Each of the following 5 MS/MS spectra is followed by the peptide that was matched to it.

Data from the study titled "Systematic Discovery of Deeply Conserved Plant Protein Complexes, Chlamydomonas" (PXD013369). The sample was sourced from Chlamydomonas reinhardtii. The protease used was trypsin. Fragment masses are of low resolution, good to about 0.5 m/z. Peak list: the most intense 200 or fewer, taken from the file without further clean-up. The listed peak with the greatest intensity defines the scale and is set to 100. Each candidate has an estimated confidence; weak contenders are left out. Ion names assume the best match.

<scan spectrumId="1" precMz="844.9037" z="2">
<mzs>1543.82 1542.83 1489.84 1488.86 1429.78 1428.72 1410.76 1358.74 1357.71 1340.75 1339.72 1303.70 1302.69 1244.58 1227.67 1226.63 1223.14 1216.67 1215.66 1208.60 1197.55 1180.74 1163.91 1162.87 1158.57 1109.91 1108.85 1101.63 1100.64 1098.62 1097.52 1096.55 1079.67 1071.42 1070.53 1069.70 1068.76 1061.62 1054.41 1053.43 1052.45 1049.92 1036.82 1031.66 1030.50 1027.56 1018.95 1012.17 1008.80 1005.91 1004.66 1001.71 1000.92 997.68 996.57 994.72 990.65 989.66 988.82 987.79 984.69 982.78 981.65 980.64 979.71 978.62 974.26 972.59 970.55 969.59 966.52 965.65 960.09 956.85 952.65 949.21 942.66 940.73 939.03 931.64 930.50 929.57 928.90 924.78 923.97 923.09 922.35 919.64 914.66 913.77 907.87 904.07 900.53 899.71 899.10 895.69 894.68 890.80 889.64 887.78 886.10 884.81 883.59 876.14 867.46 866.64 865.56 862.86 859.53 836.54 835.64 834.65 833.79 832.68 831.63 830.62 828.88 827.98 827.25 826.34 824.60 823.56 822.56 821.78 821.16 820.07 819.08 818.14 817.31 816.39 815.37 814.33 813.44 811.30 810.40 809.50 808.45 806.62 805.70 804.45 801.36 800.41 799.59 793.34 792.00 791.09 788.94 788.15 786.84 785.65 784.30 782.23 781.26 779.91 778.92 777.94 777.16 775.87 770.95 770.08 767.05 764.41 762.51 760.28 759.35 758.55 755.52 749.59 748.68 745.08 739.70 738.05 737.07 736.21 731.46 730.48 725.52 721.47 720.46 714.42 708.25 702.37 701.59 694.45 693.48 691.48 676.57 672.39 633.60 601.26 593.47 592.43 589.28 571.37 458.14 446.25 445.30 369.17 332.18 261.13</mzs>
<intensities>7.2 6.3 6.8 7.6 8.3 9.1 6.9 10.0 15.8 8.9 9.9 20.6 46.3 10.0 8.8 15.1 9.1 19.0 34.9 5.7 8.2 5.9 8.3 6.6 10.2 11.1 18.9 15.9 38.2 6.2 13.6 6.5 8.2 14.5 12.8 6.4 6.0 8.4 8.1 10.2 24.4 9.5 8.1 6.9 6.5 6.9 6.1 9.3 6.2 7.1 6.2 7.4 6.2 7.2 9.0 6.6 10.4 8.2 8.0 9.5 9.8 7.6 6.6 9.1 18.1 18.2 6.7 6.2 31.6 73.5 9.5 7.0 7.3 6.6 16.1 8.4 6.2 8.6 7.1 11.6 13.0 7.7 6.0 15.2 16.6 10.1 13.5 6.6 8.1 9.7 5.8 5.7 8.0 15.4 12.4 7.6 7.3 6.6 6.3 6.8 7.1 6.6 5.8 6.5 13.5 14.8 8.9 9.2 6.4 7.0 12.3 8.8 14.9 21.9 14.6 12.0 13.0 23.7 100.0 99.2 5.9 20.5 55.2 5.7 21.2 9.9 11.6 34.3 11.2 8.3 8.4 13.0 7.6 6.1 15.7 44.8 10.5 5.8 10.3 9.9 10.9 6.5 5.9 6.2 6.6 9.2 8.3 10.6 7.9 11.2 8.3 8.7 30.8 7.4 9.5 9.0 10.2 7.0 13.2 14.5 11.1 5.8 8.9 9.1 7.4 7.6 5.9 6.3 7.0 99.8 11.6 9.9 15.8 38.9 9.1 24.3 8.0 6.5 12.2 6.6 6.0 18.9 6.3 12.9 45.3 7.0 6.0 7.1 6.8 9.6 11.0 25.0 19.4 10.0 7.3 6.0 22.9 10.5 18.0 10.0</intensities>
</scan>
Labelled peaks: 261.13 = y2, 332.18 = y3, 445.30 = y4, 592.43 = y5, 693.48 = y6, 822.56 = y7, 969.59 = y8, 1100.64 = y9, 1215.66 = y10, 1302.69 = y11, 1488.86 = y12, 745.08 = y12++, 589.28 = b5, 720.46 = b6, 996.57 = b8, 1097.52 = b9, 1244.58 = b10, 1357.71 = b11, 1428.72 = b12, 1542.83 = b13, 369.17 = b3-H2O, 571.37 = b5-H2O, 702.37 = b6-H2O, 1226.63 = b10-H2O, 1339.72 = b11-H2O, 1410.76 = b12-H2O, 593.47 = y5 13C, 694.45 = y6 13C, 721.47 = b6 13C, 823.56 = y7 13C, 970.55 = y8 13C, 997.68 = b8 13C, 1098.62 = b9 13C, 1101.63 = y9 13C, 1216.67 = y10 13C, 1227.67 = b10-H2O 13C, 1303.70 = y11 13C, 1340.75 = b11-H2O 13C, 1358.74 = b11 13C, 1429.78 = b12 13C, 1489.84 = y12 13C, 1543.82 = b13 13C
Proposed peptides:
1. LSWSDMFETFLANK	secure, 99%

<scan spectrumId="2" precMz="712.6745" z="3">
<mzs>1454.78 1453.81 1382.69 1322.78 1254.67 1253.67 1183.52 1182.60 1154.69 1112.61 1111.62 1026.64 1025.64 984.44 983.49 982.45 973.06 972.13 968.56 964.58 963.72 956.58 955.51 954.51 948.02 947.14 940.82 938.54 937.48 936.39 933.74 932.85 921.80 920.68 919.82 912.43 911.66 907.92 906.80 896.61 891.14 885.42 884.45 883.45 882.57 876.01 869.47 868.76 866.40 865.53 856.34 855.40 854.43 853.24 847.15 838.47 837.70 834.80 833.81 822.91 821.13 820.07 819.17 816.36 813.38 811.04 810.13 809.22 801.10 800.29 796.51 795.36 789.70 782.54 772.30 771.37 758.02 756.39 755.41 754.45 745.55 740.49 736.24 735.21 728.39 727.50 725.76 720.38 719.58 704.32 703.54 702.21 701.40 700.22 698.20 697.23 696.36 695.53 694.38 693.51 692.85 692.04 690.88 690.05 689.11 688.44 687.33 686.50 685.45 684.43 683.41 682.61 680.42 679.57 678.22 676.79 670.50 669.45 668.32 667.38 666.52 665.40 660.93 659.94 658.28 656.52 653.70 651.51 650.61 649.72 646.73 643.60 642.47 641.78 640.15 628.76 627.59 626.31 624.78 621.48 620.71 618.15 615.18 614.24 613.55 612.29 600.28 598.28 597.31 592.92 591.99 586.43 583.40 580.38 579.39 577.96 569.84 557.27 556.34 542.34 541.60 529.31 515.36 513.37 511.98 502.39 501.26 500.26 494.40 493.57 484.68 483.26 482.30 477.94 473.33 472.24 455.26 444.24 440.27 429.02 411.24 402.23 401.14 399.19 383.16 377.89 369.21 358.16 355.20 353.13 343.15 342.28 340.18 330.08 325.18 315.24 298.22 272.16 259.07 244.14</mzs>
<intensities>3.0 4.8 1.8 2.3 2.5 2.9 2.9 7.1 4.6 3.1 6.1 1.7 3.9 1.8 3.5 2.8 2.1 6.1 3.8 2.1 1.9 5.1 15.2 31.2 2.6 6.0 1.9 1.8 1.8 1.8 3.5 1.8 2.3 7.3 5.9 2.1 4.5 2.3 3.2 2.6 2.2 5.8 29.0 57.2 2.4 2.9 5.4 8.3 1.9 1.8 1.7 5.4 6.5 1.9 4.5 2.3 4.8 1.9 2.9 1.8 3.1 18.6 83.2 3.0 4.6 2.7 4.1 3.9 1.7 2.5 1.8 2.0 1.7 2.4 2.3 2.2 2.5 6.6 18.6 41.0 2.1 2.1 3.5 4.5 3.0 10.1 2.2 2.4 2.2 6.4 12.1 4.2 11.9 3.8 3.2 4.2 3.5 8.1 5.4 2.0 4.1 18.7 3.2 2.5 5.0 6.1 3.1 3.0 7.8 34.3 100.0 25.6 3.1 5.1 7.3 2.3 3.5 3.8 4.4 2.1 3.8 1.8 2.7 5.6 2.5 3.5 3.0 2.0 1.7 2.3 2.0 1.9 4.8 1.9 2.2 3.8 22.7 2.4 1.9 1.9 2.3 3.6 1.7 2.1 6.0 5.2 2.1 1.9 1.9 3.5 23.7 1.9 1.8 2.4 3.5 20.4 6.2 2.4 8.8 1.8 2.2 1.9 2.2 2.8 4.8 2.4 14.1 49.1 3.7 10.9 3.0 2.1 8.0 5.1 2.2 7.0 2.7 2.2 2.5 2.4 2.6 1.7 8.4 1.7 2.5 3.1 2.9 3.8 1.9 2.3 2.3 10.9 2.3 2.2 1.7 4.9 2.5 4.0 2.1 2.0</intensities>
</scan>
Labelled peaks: 315.24 = y3, 444.24 = y4, 515.36 = y5, 683.41 = y7, 342.28 = y7++, 754.45 = y8, 883.45 = y9, 954.51 = y10, 1025.64 = y11, 819.17 = y18++, 868.76 = y19++, 272.16 = b3, 401.14 = b4, 500.26 = b5, 668.32 = b7, 854.43 = b9, 983.49 = b10, 556.34 = b12++, 1182.60 = b13, 591.99 = b13++, 1253.67 = b14, 627.59 = b14++, 692.04 = b15++, 727.50 = b16++, 482.30 = b5-H2O, 402.23 = b4 13C, 483.26 = b5-H2O 13C, 501.26 = b5 13C, 684.43 = y7 13C, 755.41 = y8 13C, 884.45 = y9 13C, 955.51 = y10 13C, 984.44 = b10 13C, 1026.64 = y11 13C, 1183.52 = b13 13C, 1254.67 = b14 13C
Proposed peptides:
1. AAEEVPAGEEGAAAEAPAAEAPK	secure, 99%

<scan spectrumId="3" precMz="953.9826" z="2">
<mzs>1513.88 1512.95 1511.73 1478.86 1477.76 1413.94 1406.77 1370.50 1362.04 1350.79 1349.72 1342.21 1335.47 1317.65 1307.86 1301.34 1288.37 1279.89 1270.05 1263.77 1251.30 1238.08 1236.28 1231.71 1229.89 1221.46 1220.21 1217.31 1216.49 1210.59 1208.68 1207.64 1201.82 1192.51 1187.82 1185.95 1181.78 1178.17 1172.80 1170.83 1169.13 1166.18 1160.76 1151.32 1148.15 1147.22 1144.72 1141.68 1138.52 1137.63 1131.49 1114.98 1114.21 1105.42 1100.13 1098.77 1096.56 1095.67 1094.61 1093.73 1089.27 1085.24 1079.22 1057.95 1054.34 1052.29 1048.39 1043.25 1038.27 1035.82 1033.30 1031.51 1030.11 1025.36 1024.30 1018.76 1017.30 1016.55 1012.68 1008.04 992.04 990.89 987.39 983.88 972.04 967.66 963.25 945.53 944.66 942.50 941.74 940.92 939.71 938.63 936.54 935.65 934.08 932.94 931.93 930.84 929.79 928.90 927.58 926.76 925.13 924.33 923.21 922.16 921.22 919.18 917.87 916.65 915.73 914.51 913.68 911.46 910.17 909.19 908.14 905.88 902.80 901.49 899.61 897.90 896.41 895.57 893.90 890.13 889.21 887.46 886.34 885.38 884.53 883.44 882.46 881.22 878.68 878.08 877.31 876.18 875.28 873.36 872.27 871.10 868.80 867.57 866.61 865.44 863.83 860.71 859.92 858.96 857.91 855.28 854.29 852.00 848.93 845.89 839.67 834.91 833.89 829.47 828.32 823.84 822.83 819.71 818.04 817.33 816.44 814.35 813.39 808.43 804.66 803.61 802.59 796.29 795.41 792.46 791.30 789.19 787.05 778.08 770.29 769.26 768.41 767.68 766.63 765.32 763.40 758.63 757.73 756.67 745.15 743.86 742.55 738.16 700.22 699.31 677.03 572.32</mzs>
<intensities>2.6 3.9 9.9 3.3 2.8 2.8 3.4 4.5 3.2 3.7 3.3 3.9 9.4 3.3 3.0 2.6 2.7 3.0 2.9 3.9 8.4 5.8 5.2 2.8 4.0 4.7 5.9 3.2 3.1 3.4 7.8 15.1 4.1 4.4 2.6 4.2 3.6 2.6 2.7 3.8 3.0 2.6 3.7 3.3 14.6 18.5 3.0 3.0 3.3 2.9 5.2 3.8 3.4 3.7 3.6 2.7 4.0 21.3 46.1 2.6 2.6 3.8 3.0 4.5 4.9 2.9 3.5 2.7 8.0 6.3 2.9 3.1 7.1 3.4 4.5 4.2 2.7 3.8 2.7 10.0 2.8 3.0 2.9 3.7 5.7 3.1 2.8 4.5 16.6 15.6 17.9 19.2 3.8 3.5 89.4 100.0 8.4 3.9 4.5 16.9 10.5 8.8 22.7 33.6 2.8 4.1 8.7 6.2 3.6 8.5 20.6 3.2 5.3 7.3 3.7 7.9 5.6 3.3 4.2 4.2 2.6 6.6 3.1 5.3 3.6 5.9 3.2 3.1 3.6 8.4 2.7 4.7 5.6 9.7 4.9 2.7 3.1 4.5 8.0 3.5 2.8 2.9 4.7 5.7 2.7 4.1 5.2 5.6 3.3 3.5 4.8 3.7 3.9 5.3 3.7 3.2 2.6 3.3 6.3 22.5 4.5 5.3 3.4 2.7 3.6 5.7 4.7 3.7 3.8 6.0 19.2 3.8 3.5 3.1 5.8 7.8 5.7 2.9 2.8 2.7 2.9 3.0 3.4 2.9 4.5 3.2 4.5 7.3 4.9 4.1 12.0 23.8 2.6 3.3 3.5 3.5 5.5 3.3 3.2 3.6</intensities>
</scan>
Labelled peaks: 1094.61 = y9, 1207.64 = y10, 1406.77 = y12, 572.32 = b6, 813.39 = b8, 1138.52 = b11, 814.35 = b8 13C, 1095.67 = y9 13C, 1208.68 = y10 13C
Proposed peptides:
1. NDAEAAQLPLDFQALYK	probable, 90%

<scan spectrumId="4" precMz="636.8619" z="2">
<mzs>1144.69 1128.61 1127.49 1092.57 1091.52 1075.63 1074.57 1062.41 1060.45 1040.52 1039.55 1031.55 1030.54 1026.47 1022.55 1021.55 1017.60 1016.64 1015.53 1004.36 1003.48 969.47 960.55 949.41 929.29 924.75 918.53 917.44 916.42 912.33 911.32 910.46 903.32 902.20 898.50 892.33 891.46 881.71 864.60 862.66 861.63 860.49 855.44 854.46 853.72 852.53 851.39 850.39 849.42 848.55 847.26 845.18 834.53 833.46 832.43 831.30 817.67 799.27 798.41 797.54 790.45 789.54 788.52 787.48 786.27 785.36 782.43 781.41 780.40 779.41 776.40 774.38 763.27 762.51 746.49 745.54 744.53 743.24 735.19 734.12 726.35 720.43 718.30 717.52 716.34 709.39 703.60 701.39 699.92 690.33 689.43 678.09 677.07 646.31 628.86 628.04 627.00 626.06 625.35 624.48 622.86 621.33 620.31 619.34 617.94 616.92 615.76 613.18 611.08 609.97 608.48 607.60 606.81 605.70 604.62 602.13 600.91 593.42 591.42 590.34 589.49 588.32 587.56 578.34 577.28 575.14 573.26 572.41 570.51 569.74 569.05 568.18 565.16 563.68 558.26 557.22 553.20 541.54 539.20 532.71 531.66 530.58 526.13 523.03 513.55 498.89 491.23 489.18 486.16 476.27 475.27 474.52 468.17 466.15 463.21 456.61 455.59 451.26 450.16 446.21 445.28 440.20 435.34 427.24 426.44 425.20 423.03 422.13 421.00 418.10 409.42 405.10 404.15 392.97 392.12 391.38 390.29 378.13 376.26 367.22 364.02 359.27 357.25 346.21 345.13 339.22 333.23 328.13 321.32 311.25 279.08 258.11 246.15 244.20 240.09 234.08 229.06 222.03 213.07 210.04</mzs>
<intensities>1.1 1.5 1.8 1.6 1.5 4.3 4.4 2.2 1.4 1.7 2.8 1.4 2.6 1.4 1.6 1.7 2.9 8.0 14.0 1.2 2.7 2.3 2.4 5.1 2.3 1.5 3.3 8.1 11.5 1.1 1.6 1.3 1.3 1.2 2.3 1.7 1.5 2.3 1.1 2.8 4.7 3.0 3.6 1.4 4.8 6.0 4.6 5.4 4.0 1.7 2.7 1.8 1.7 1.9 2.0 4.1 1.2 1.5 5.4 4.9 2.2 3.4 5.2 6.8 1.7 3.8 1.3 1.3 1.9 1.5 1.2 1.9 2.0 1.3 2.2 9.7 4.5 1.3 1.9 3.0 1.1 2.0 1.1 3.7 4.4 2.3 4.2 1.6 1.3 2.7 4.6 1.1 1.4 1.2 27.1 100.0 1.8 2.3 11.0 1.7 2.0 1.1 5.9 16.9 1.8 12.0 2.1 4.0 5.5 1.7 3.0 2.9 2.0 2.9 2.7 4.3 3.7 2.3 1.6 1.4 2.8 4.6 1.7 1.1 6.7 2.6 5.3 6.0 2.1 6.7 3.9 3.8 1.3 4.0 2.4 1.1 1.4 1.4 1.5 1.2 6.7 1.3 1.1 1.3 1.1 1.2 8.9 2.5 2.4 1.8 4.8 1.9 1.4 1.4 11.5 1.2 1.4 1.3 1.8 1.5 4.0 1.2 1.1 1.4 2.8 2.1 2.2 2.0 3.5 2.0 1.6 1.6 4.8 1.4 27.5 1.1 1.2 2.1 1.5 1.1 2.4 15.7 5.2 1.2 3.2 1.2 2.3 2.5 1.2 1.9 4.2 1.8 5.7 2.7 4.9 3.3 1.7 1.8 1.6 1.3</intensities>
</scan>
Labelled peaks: 234.08 = y2, 333.23 = y3, 404.15 = y4, 475.27 = y5, 588.32 = y6, 716.34 = y7, 787.48 = y8, 916.42 = y9, 1015.53 = y10, 357.25 = b3, 486.16 = b4, 798.41 = b7, 1039.55 = b10, 898.50 = y9-H2O, 240.09 = b2-H2O, 628.04 = parent-H2O++, 405.10 = y4 13C, 476.27 = y5 13C, 799.27 = b7 13C, 917.44 = y9 13C, 1016.64 = y10 13C, 1040.52 = b10 13C
Proposed peptides:
1. EKVEAQLAAVSK	secure, 99%

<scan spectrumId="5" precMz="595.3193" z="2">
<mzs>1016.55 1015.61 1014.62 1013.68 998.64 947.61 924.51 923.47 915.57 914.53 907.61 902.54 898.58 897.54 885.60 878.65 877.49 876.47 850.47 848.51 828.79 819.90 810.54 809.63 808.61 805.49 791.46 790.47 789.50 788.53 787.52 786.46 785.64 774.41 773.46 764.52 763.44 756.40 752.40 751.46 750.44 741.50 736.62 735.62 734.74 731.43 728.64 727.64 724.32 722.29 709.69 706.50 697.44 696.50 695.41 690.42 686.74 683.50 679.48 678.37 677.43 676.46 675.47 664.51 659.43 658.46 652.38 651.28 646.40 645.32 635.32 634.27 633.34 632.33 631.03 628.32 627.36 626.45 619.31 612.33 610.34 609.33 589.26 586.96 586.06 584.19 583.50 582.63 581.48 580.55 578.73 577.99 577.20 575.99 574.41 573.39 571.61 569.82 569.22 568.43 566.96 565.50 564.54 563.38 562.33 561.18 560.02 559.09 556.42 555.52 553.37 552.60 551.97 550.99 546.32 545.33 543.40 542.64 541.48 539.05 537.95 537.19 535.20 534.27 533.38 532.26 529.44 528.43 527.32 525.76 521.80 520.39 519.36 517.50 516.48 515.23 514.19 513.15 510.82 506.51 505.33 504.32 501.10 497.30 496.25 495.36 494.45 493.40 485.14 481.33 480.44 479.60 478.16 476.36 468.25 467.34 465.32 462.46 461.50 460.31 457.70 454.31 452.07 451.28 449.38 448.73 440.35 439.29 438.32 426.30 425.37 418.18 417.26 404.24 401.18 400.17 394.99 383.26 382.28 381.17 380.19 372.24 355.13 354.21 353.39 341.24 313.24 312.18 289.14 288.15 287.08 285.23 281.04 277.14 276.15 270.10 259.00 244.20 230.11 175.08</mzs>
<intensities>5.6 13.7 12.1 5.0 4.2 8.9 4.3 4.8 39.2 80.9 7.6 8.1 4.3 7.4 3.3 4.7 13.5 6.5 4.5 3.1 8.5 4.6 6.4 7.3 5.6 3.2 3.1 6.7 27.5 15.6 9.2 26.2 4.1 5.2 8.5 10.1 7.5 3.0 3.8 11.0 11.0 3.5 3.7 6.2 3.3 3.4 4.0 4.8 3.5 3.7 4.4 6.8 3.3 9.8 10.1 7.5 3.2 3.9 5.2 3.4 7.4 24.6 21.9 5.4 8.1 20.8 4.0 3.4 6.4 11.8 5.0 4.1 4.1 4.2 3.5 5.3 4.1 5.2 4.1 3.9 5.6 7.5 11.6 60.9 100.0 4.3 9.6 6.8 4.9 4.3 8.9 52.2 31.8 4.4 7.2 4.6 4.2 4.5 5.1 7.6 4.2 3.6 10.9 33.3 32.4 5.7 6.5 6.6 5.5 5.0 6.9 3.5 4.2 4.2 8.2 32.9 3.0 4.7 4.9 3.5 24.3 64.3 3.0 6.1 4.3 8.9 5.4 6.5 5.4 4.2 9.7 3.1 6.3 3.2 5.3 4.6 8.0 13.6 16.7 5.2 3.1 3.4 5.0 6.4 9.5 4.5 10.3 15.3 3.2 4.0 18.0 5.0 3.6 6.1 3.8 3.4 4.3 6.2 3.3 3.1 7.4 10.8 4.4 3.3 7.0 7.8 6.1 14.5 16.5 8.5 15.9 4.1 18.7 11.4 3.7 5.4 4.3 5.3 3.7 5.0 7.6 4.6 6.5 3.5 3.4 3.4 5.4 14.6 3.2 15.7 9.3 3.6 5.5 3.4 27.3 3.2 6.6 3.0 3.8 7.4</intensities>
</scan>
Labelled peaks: 175.08 = y1, 288.15 = y2, 417.26 = y3, 545.33 = y4, 658.46 = y5, 786.46 = y6, 914.53 = y7, 521.80 = y8++, 276.15 = b2, 404.24 = b3, 532.26 = b4, 645.32 = b5, 773.46 = b6, 902.54 = b7, 1015.61 = b8, 527.32 = y4-H2O, 628.32 = b5-NH3, 756.40 = b6-NH3, 586.06 = parent-H2O++, 418.18 = y3 13C, 546.32 = y4 13C, 646.40 = b5 13C, 659.43 = y5 13C, 774.41 = b6 13C, 787.52 = y6 13C, 915.57 = y7 13C, 1016.55 = b8 13C
Proposed peptides:
1. FQQQLQELR	secure, 99%